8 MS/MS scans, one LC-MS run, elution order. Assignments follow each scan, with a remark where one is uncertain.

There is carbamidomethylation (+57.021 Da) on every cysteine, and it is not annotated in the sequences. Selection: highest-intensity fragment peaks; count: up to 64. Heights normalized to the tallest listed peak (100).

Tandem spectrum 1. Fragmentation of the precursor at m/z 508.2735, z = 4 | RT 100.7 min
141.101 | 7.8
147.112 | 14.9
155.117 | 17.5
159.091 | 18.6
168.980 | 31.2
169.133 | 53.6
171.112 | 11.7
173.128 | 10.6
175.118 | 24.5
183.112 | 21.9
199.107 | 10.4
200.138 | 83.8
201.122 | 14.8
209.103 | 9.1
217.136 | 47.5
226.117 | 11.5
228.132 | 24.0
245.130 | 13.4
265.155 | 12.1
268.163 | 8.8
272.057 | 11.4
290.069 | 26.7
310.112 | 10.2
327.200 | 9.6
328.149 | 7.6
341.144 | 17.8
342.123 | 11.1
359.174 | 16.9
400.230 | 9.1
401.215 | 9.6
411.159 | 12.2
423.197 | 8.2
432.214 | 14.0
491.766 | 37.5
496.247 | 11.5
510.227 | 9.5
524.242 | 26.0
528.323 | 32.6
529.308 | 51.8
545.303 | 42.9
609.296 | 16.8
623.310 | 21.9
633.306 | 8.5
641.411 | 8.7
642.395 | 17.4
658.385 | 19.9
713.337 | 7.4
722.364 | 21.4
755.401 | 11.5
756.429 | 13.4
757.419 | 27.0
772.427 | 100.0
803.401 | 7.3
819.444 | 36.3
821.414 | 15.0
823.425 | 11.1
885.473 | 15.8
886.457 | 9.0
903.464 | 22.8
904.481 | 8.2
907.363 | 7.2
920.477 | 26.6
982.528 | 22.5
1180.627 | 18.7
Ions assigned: 147.112 -> y1; 529.308 -> y4; 265.155 -> y4 2+; 642.395 -> y5; 757.419 -> y6; 885.473 -> y7; 982.528 -> y8; 491.766 -> y8 2+; 1180.627 -> y10; 228.132 -> b2; 327.200 -> b3; 200.138 -> a2; 310.112 -> GDH internal; 341.144 -> PQD internal; 411.159 -> TGDH internal; 423.197 -> GDHI internal
Call: NLVTGDHIPTPQDLPQ[+0.9840]RK
Chance of being right: 0.90
Next best: NLVTGDHIPTPQ[+0.9840]DLPQRK, 0.05

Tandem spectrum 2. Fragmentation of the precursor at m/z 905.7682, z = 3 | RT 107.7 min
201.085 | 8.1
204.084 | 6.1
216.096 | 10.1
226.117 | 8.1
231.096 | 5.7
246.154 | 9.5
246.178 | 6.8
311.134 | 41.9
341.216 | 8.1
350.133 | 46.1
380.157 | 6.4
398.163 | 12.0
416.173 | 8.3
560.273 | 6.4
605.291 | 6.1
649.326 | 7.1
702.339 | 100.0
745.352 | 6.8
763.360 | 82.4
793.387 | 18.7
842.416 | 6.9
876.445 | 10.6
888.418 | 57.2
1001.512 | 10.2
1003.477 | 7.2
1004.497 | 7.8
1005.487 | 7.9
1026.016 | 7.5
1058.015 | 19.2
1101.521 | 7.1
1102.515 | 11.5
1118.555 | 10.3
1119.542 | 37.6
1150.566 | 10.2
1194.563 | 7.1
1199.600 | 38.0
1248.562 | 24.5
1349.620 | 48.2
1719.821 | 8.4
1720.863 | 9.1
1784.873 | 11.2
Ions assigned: 246.154 -> y2; 605.291 -> y5; 702.339 -> y6; 888.418 -> y7; 1001.512 -> y8; 1199.600 -> y10; 1058.015 -> y19 2+; 1101.521 -> y20 2+; 201.085 -> b2; 416.173 -> b4; 1026.016 -> y19-CH4SO 2+; 311.134 -> b3-H2O; 398.163 -> b4-H2O; 216.096 -> QS internal; 231.096 -> ET internal
Call: EAQSPSPPHPVSM[+15.9949]GPPTLWPETEAR picked at isotope +1
Chance of being right: 0.60
Next best: EAQSPSPPHPVSMGP[+15.9949]PTLWPETEAR picked at isotope +1, 0.10; EAQSPSPPHP[+15.9949]VSMGPPTLWPETEAR picked at isotope +1, 0.05; EAQSPSP[+15.9949]PHPVSMGPPTLWPETEAR picked at isotope +1, 0.05; other, 0.20

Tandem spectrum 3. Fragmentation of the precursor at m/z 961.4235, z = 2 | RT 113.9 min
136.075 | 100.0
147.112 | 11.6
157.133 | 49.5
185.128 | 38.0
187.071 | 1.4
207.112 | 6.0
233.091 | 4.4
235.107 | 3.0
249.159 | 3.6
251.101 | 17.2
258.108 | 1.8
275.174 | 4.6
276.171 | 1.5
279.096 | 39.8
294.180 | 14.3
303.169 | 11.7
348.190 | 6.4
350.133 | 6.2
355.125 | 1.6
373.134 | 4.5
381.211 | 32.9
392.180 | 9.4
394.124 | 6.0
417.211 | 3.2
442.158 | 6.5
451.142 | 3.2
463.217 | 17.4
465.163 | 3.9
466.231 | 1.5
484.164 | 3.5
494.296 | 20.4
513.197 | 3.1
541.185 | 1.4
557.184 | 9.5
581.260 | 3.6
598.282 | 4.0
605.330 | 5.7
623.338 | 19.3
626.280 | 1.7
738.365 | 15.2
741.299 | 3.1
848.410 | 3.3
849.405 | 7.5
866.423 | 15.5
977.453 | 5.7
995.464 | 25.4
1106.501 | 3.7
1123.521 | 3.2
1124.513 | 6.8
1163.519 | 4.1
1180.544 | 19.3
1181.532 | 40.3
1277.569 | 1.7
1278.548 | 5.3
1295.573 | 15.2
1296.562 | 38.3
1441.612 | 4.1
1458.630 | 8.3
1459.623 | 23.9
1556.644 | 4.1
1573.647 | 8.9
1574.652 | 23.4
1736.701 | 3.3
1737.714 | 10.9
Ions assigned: 147.112 -> y1; 294.180 -> y2; 381.211 -> y3; 494.296 -> y4; 623.338 -> y5; 738.365 -> y6; 866.423 -> y7; 995.464 -> y8; 1124.513 -> y9; 1181.532 -> y10; 1296.562 -> y11; 1459.623 -> y12; 1574.652 -> y13; 1737.714 -> y14; 185.128 -> b2; 348.190 -> b3; 463.217 -> b4; 626.280 -> b5; 276.171 -> y2-H2O; 605.330 -> y5-H2O; 848.410 -> y7-H2O; 977.453 -> y8-H2O; 1106.501 -> y9-H2O; 1163.519 -> y10-H2O; 1278.548 -> y11-H2O; 1441.612 -> y12-H2O; 1556.644 -> y13-H2O; 157.133 -> a2; 598.282 -> a5; 187.071 -> GQ[+0.9840] internal; 207.112 -> SF-CO internal; 235.107 -> SF internal; 251.101 -> YD-CO internal; 258.108 -> EQ internal; 279.096 -> YD internal; 355.125 -> EQD-H2O internal; 373.134 -> EQD internal; 392.180 -> LYD internal; 394.124 -> DYD internal; 442.158 -> YDY internal; 451.142 -> DYDG internal; 465.163 -> YDGQ[+0.9840] internal; 557.184 -> YDYD internal; 136.075 -> immonium Y
Call: ALYDYDGQ[+0.9840]EQDELSFK
Chance of being right: 0.80
Next best: ALYDYDGQEQDELSFK picked at isotope +1, 0.15

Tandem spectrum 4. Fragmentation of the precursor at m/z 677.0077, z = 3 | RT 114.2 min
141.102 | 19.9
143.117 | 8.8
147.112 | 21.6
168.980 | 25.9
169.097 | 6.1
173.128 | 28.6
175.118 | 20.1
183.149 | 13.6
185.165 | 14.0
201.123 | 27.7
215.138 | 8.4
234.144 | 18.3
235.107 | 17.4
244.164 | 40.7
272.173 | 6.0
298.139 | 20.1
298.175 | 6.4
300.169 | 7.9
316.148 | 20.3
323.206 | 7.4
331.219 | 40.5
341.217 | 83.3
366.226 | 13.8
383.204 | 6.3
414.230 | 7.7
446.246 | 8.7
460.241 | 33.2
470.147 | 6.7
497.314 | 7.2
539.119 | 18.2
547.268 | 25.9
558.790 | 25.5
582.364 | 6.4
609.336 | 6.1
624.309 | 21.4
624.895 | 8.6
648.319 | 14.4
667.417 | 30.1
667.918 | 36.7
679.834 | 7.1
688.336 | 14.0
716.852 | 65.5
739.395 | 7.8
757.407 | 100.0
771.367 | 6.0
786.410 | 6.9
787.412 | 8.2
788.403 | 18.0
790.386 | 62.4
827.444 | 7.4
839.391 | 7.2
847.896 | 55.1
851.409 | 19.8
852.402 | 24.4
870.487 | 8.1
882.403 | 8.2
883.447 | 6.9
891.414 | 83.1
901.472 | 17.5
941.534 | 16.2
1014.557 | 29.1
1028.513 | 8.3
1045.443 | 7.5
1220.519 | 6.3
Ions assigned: 147.112 -> y1; 234.144 -> y2; 460.241 -> y4; 547.268 -> y5; 757.407 -> y7; 870.487 -> y8; 1045.443 -> b10; 739.395 -> y7-H2O; 470.147 -> b4-H2O
Call: EENDIQTGSALLPLSPESK picked at isotope +1
Chance of being right: 0.90

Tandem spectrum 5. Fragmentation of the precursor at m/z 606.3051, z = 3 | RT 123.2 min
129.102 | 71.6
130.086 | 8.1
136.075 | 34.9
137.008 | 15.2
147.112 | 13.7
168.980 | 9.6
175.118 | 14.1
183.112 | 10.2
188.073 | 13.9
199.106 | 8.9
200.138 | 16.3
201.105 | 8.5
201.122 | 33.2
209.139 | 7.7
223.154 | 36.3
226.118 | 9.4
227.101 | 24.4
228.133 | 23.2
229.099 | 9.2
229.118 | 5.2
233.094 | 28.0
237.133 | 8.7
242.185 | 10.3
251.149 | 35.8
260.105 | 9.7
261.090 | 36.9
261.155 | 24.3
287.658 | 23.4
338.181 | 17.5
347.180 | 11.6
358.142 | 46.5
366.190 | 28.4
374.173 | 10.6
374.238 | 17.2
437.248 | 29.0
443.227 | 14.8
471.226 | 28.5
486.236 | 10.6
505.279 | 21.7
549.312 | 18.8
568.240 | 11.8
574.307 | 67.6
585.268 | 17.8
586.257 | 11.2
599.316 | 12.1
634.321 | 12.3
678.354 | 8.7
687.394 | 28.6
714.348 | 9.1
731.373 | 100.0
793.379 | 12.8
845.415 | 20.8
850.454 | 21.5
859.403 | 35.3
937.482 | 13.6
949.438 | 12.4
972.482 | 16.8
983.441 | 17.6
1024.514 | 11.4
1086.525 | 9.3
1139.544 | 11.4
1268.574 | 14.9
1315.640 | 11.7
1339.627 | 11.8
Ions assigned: 175.118 -> y1; 338.181 -> y2; 437.248 -> y3; 574.307 -> y4; 287.658 -> y4 2+; 687.394 -> y5; 850.454 -> y6; 937.482 -> y7; 1024.514 -> y8; 1139.544 -> y9; 1268.574 -> y10; 1339.627 -> y11; 251.149 -> b2; 549.312 -> b5; 678.354 -> b6; 793.379 -> b7; 347.180 -> b3-H2O; 949.438 -> b9-H2O; 223.154 -> a2; 200.138 -> LN-CO internal; 209.139 -> HV-CO internal; 228.133 -> LN internal; 237.133 -> HV internal; 136.075 -> immonium Y
Call: HLNLAEN[+0.9840]SSYIHVYR
Chance of being right: 0.99

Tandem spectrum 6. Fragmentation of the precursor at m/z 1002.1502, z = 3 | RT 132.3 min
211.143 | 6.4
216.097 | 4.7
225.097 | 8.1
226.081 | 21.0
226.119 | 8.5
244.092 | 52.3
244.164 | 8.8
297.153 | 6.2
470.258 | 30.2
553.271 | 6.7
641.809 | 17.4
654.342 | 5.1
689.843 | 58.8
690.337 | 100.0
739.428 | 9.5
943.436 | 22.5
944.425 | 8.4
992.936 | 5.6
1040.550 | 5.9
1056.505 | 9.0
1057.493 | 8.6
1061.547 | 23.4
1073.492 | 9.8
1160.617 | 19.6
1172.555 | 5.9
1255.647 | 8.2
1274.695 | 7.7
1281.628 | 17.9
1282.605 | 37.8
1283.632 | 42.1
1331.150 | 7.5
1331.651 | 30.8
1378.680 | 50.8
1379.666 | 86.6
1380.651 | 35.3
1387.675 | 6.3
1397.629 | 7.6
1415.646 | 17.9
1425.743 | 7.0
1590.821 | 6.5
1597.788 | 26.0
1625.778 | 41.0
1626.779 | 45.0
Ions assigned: 553.271 -> y4; 943.436 -> y7; 1056.505 -> y8; 1282.605 -> y10; 641.809 -> y10 2+; 1379.666 -> y11; 690.337 -> y11 2+; 1331.651 -> y23 2+; 244.092 -> b2; 1415.646 -> b13; 1625.778 -> b15; 226.081 -> b2-H2O; 1397.629 -> b13-H2O; 216.097 -> a2; 1597.788 -> a15; 211.143 -> PL internal; 1626.779 -> b15 13C
Call: ENVPENSRPATGYPLPPQ[+0.9840]IFNESQYR
Chance of being right: 0.75
Next best: ENVPENSRPATGYPLPPQIFN[+0.9840]ESQYR, 0.05; other, 0.20

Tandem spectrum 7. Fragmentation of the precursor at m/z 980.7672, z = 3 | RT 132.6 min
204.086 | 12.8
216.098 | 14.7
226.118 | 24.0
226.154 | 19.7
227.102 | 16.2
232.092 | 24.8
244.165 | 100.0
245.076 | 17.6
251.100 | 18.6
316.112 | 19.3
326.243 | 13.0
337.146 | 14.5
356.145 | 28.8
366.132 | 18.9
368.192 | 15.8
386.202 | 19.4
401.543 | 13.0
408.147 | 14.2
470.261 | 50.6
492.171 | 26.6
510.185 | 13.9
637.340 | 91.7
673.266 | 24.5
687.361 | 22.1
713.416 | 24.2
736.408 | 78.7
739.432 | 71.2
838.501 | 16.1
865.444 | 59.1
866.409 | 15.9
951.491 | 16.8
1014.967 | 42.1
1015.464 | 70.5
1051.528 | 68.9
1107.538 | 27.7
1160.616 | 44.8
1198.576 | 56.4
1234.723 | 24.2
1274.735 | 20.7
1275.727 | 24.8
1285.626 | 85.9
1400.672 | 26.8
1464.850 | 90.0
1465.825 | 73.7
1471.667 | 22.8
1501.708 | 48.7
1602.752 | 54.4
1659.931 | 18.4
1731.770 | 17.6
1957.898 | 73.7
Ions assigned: 637.340 -> y5; 736.408 -> y6; 865.444 -> y7; 1051.528 -> y8; 1285.626 -> y10; 1400.672 -> y11; 1501.708 -> y12; 1602.752 -> y13; 1731.770 -> y14; 866.409 -> y14 2+; 1957.898 -> y16; 1014.967 -> y17 2+; 232.092 -> b3; 510.185 -> b5; 492.171 -> b5-H2O; 227.102 -> PE internal; 245.076 -> DE internal; 251.100 -> SY internal; 316.112 -> DEA internal; 356.145 -> PEE internal; 673.266 -> PEETTD internal; 1015.464 -> y17 2+ 13C
Call: SGSYDEASLAPEETTDSFWEVGNYKR picked at isotope +2
Chance of being right: 0.90

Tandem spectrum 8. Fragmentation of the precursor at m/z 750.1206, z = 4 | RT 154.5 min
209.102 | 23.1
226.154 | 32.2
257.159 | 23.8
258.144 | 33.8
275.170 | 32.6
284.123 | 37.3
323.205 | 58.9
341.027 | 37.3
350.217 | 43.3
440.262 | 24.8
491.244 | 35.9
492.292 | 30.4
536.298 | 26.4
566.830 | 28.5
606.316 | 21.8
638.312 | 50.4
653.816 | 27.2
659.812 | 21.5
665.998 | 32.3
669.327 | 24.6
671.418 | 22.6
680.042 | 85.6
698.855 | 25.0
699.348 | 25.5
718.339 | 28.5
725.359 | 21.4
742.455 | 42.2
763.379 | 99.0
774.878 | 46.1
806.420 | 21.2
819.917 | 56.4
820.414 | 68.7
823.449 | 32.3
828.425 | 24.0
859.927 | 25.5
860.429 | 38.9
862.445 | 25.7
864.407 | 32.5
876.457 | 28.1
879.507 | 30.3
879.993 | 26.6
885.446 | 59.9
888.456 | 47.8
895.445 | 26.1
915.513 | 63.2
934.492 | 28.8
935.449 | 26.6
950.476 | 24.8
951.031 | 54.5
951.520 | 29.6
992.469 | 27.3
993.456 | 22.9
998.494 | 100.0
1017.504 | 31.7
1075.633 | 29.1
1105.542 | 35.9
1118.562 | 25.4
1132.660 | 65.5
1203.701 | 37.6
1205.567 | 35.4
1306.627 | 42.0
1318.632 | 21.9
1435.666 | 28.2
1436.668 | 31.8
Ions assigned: 275.170 -> y2; 491.244 -> y4; 638.312 -> y5; 888.456 -> y7; 1017.504 -> y8; 1118.562 -> y9; 1205.567 -> y10; 1306.627 -> y11; 653.816 -> y11 2+; 1435.666 -> y12; 718.339 -> y12 2+; 774.878 -> y13 2+; 859.927 -> y15 2+; 895.445 -> y16 2+; 820.414 -> y22 3+; 950.476 -> b9; 725.359 -> b14 2+; 257.159 -> y2-H2O; 258.144 -> y2-NH3; 1318.632 -> b13-H2O; 659.812 -> b13-H2O 2+; 284.123 -> PAD internal; 323.205 -> KPP internal; 860.429 -> y15 2+ 13C; 1436.668 -> y12 13C
Call: ESKPPKPADEEAGIIQ[+0.9840]TSTEHIFSEQK
Chance of being right: 0.99

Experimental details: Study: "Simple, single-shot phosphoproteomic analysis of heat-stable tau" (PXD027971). The study covers Macaca mulatta and Rattus norvegicus. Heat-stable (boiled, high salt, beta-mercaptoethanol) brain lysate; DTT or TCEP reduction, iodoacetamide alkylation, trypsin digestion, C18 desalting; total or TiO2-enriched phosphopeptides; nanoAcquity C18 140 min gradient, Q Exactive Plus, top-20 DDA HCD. Sample details: material: dorsolateral prefrontal cortex; time: 15.5 years of age; age group: young; extract: heat-stable fraction, total lysate (unenriched). The sample was digested using trypsin.